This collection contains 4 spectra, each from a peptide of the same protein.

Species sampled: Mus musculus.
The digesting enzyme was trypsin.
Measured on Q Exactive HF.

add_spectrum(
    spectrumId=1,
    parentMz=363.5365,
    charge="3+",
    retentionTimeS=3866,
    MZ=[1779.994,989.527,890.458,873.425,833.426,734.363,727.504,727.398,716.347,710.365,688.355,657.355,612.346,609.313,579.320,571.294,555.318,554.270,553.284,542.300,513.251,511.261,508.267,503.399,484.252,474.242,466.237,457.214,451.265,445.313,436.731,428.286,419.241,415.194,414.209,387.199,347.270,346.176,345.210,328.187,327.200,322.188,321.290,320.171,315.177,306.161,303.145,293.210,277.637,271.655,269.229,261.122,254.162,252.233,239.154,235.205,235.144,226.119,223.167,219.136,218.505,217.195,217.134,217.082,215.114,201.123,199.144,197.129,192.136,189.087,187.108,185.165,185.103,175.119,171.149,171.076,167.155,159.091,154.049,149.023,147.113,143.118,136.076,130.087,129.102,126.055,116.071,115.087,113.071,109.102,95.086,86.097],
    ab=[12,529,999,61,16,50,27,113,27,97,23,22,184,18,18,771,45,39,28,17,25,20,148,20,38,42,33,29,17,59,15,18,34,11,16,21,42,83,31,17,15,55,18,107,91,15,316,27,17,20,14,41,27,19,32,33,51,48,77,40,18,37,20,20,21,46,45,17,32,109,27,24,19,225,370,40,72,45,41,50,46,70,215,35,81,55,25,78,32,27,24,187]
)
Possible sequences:
* VVYRPQGGGR | very high, 99%
Fragment annotation:
y1+: 175.119
y5+: 474.242
y6+: 571.294
y7+: 727.398
y8+: 890.458
y9+: 989.527
b2+: 199.144
y2-NH3+: 215.114
y5-NH3+: 457.214
y6-NH3+: 554.270
y6-NH3++: 277.637
y7-NH3+: 710.365
y8-NH3+: 873.425
a2+: 171.149
int(PQ): 226.119
int(RP): 254.162
int(YR): 320.171
int(VYR): 419.241
immonium Y: 136.076

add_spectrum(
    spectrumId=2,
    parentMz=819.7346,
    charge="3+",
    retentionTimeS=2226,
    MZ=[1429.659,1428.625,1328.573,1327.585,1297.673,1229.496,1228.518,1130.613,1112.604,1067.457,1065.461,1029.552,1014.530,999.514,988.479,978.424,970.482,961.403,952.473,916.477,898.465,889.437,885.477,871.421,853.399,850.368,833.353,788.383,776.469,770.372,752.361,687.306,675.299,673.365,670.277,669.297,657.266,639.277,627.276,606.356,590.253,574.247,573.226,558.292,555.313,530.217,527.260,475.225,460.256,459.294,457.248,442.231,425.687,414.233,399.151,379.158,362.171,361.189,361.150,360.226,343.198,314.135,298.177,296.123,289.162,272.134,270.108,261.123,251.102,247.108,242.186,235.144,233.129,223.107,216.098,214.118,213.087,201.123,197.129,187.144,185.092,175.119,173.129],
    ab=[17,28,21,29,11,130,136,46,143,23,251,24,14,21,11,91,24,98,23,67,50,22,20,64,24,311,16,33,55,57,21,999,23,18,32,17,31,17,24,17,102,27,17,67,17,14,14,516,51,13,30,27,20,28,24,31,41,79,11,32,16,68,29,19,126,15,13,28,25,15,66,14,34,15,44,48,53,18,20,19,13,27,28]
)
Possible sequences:
* LKPDTPYTITVYSQYPDGEGGR | very high, 99%
Fragment annotation:
y1+: 175.119
y3+: 289.162
y5+: 475.225
y6+: 590.253
y7+: 687.306
y8+: 850.368
y8++: 425.687
y9+: 978.424
y10+: 1065.461
y11+: 1228.518
y12+: 1327.585
y13+: 1428.625
b2+: 242.186
b5+: 555.313
b8+: 916.477
b9+: 1029.552
b10+: 1130.613
y3-NH3+: 272.134
y6-NH3+: 573.226
y7-H2O+: 669.297
y7-NH3+: 670.277
y9-NH3+: 961.403
b8-H2O+: 898.465
b10-H2O+: 1112.604
int(TV-CO): 173.129
int(PD-CO): 185.092
int(TV): 201.123
int(PD): 213.087
int(SQ): 216.098
int(YS-CO): 223.107
int(PY-CO): 233.129
int(YS): 251.102
int(PY): 261.123
int(PDG): 270.108
int(PDT-H2O): 296.123
int(PDT): 314.135
int(YSQ-H2O): 361.150
int(TPY): 362.171
int(YSQ): 379.158
int(PDGE): 399.151
int(KPDT): 442.231
int(PDTPY): 574.247
int(PDTPYT): 675.299

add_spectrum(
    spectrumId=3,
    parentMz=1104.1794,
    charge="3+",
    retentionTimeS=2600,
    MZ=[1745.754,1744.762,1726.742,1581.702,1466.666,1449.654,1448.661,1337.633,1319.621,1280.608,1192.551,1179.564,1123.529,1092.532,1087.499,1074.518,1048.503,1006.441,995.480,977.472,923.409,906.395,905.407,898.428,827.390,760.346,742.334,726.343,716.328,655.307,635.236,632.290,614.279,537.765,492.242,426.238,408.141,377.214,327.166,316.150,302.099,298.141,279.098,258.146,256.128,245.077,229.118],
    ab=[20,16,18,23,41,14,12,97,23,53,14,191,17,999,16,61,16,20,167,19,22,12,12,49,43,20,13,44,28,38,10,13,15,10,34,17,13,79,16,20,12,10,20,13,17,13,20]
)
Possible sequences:
* DLSSQTQYTVSVSAVYDEGTSPPATAYDTTR | very high, 99%
Fragment annotation:
y3+: 377.214
y4+: 492.242
y5+: 655.307
y6+: 726.343
y7+: 827.390
y8+: 898.428
y9+: 995.480
y10+: 1092.532
y11+: 1179.564
y12+: 1280.608
y13+: 1337.633
y14+: 1466.666
y15+: 1581.702
y16+: 1744.762
b2+: 229.118
b3+: 316.150
b6+: 632.290
b7+: 760.346
b8+: 923.409
b10+: 1123.529
y9-H2O+: 977.472
y10-H2O+: 1074.518
y10-H2O++: 537.765
y13-H2O+: 1319.621
y14-H2O+: 1448.661
y14-NH3+: 1449.654
y16-H2O+: 1726.742
b3-H2O+: 298.141
b6-H2O+: 614.279
b7-H2O+: 742.334
b8-H2O+: 905.407
b9-H2O+: 1006.441
b11-H2O+: 1192.551
int(DE): 245.077
int(VSA): 258.146
int(YD): 279.098
int(DEG): 302.099
int(YDE): 408.141
y16+ 13C: 1745.754

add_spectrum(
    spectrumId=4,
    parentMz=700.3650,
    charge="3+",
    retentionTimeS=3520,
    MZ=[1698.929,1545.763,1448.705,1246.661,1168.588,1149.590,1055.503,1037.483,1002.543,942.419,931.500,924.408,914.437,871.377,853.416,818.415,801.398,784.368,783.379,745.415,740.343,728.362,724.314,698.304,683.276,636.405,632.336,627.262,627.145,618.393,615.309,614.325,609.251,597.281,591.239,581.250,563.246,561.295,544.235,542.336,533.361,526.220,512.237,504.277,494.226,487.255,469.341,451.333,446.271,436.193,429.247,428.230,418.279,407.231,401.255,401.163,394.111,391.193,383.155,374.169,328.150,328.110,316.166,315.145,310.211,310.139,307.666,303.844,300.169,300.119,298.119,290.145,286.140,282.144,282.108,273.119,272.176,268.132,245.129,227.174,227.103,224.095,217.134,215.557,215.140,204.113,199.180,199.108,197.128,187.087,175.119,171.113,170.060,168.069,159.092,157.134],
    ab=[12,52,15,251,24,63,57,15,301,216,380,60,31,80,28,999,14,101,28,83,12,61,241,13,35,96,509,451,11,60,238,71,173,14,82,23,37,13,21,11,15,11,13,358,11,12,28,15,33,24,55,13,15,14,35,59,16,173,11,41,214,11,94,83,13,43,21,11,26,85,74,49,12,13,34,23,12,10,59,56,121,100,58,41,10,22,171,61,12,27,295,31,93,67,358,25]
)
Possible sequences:
* LLPETPSDPFAIWQITDR | very high, 99%
Fragment annotation:
y1+: 175.119
y2+: 290.145
y3+: 391.193
y4+: 504.277
y5+: 632.336
y6+: 818.415
y7+: 931.500
y8+: 1002.543
y9+: 1149.590
y10+: 1246.661
y12+: 1448.705
y13+: 1545.763
b2+: 227.174
b11+: 1168.588
y2-NH3+: 273.119
y3-NH3+: 374.169
y4-NH3+: 487.255
y5-H2O+: 614.325
y5-NH3+: 615.309
y5-H2O++: 307.666
y6-NH3+: 801.398
a2+: 199.180
int(TP-CO): 171.113
int(IT-H2O): 197.128
int(TP): 199.108
int(IT): 215.140
int(PF-CO): 217.134
int(PE): 227.103
int(PF): 245.129
int(TPS-H2O): 268.132
int(IW-CO): 272.176
int(PSD-H2O): 282.108
int(TPS): 286.140
int(PSD): 300.119
int(IW): 300.169
int(PET-H2O): 310.139
int(WQ): 315.145
int(PFA): 316.166
int(PET): 328.150
int(TPSD): 401.163
int(IWQ): 428.230
int(PFAI): 429.247
int(PETPS): 512.237
int(PETPSD): 627.262
immonium W: 159.092

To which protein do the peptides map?
Collagen alpha-1(XII) chain (Col12a1, Q60847).